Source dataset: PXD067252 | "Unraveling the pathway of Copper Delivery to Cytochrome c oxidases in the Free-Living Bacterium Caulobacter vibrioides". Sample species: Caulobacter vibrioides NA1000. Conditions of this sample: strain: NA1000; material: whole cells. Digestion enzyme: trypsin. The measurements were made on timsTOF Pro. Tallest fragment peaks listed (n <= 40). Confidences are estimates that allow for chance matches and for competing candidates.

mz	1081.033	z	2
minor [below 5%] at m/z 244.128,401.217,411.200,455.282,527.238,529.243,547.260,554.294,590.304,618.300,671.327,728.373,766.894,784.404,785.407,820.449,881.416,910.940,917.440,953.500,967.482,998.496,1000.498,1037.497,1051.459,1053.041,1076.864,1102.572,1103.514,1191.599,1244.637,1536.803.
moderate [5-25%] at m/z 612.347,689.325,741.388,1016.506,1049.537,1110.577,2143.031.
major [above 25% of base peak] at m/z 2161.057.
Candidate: AGTLGM[+15.9949]AALDVFEQEPTPAAR, very likely
PTMs: oxidation on M6; Chemical formula: C93H149N25O32S; Bonds covered: 9 of 20; From protein: Gluconate 2-dehydrogenase (CCNA_02230, A0A0H3C9W1); Protein's organism: Caulobacter vibrioides
Ion assignments:
529.24 → b6-18
547.26 → b6
554.29 → b7-64
612.35 → y6
618.30 → b7
671.33 → b8-18
689.33 → b8
728.37 → y13-17^2+
741.39 → y7
784.40 → b9-18
881.42 → y16^2+
917.44 → b10
998.50 → y9
1016.51 → b11
1244.64 → y11
2161.06 → precursor